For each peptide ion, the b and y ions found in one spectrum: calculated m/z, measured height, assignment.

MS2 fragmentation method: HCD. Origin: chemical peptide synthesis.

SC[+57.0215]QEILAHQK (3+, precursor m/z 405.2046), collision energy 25
147.113 67 y1
206.619 67 y3 2+
242.137 93 y4 2+
248.070 506 b2
275.171 200 y2
298.679 226 y5 2+
355.221 146 y6 2+
376.129 120 b3
412.230 400 y3
419.743 133 y7 2+
470.221 13 b8 2+
483.267 999 y4
483.772 453 y8 2+
505.171 599 b4
563.787 386 y9 2+
596.352 719 y5
618.255 213 b5
709.436 213 y6
731.339 27 b6
838.478 80 y7

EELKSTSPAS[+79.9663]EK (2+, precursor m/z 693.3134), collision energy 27
147.113 260 y1
259.092 609 b2
276.155 200 y2
372.177 350 b3
443.154 120 y3
500.271 100 b4
564.271 609 y10 2+
587.304 160 b5
611.244 519 y5
628.792 220 y11 2+
688.351 150 b6
698.276 270 y6
775.383 290 b7
799.323 160 y7
886.355 999 y8
943.473 90 b9
1014.450 300 y9

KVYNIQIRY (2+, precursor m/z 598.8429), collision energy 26
182.081 30 y1
228.171 140 b2
338.182 80 y2
391.234 50 b3
451.266 50 y3
485.261 30 y7 2+
505.277 10 b4
508.306 120 b8 2+
579.325 240 y4
618.361 50 b5
692.409 140 y5
746.420 20 b6
806.452 250 y6
859.504 20 b7
969.515 999 y7
1068.584 400 y8

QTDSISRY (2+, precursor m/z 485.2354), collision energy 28
182.081 729 y1
230.114 180 b2
313.169 10 y5 2+
338.182 90 y2
345.140 20 b3
394.698 170 b7 2+
425.214 999 y3
538.298 410 y4
625.330 440 y5
740.357 819 y6
788.390 90 b7
841.405 150 y7

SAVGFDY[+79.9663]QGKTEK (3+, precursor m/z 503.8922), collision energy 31
147.113 130 y1
159.076 290 b2
258.145 60 b3
276.155 40 y2
377.203 90 y3
467.208 70 y7 2+
505.298 30 y4
524.721 190 y8 2+
562.320 150 y5
598.255 280 y9 2+
617.761 90 b11 2+
626.766 999 y10 2+
676.300 360 y11 2+
690.378 90 y6
711.819 20 y12 2+
933.408 100 y7
1048.435 190 y8
1195.503 10 y9
1252.525 30 y10

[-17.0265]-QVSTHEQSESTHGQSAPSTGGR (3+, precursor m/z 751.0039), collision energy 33
175.119 70 y1
289.162 70 y3
298.140 70 b3
390.210 60 y4
477.242 60 y5
527.755 370 y11 2+
536.246 260 b5
574.294 759 y6
578.279 60 y12 2+
621.795 130 y13 2+
645.331 220 y7
665.289 250 b6
667.784 120 b12 2+
686.316 50 y14 2+
696.295 190 b13 2+
729.832 190 y15 2+
732.363 500 y8
760.324 220 b14 2+
793.348 140 b7
793.861 170 y16 2+
803.840 100 b15 2+
839.359 90 b16 2+
858.383 310 y17 2+
860.422 260 y9
880.380 70 b8
917.444 999 y10
926.912 110 y18 2+
1009.422 120 b9
1010.436 50 b20 2+
1054.502 140 y11
1096.454 60 b10
1197.502 100 b11

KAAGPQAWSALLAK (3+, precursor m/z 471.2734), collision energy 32
147.113 140 y1
200.139 70 b2
213.129 30 b5 2+
218.150 260 y2
271.176 70 b3
277.158 130 b6 2+
312.677 30 b7 2+
328.198 539 b4
331.234 260 y3
394.737 20 y7 2+
425.251 70 b5
430.255 30 y8 2+
444.318 200 y4
515.355 270 y5
553.309 480 b6
571.322 30 y11 2+
602.387 999 y6
624.346 579 b7
642.359 40 y13 2+
788.466 400 y7
810.426 20 b8
859.504 250 y8
968.495 20 b10

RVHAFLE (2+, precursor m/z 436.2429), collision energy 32
148.060 270 y1
232.640 450 b4 2+
256.177 40 b2
261.145 220 y2
306.174 290 b5 2+
362.716 20 b6 2+
393.236 440 b3
464.273 999 b4
611.341 879 b5
724.425 90 b6

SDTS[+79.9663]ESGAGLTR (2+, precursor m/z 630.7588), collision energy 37
175.119 160 y1
203.066 50 b2
276.167 100 y2
304.114 40 b3
389.251 40 y3
446.272 260 y4
517.309 140 y5
574.331 450 y6
661.363 999 y7
790.405 470 y8

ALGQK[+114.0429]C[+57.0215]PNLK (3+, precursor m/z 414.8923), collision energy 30
147.113 380 y1
185.128 300 b2
236.150 30 y4 2+
242.150 30 b3
260.197 170 y2
370.208 60 b4
374.240 120 y3
437.234 220 y6 2+
471.293 999 y4
501.263 230 y7 2+
529.774 290 y8 2+
586.316 70 y9 2+
631.323 569 y5
873.461 440 y6

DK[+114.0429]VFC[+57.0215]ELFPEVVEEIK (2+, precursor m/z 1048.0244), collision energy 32
147.113 70 y1
260.197 120 y2
358.172 370 b2
389.239 60 y3
457.241 569 b3
518.282 220 y4
604.309 180 b4
617.350 210 y5
716.419 110 y6
764.340 60 b5
789.387 10 b12 2+
845.461 30 y7
893.382 90 b6
942.514 999 y8
1006.466 110 b7
1089.583 390 y9
1153.535 130 b8
1202.667 180 y10
1250.587 10 b9
1331.709 160 y11
1379.630 30 b10
1478.698 20 b11
1491.740 200 y12
1638.808 250 y13
1737.877 80 y14

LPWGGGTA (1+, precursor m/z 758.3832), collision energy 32
211.144 529 b2
362.167 110 y5
397.223 300 b3
454.245 250 b4
511.266 90 b5
548.246 170 y6
568.288 90 b6
645.299 999 y7

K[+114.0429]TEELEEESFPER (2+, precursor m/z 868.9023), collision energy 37
175.119 929 y1
344.193 170 b2
401.214 879 y3
473.235 170 b3
548.283 300 y4
635.315 969 y5
764.357 689 y6
893.400 879 y7
1022.443 999 y8
1135.527 999 y9
1264.569 879 y10
1393.612 969 y11
1494.659 709 y12

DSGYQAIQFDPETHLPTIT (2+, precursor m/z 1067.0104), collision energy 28
233.150 50 y2
260.088 70 b3
423.151 240 b4
431.250 430 y4
544.334 60 y5
551.210 260 b5
622.247 999 b6
681.393 90 y6
735.331 599 b7
851.889 60 b15 2+
855.938 40 y15 2+
863.389 190 b8
900.415 50 b16 2+
911.483 30 y8
950.939 130 b17 2+
1007.481 80 b18 2+
1008.536 769 y9
1010.458 220 b9
1123.563 320 y10
1125.485 80 b10
1270.631 310 y11
1398.690 370 y12
1511.774 140 y13
1582.811 50 y14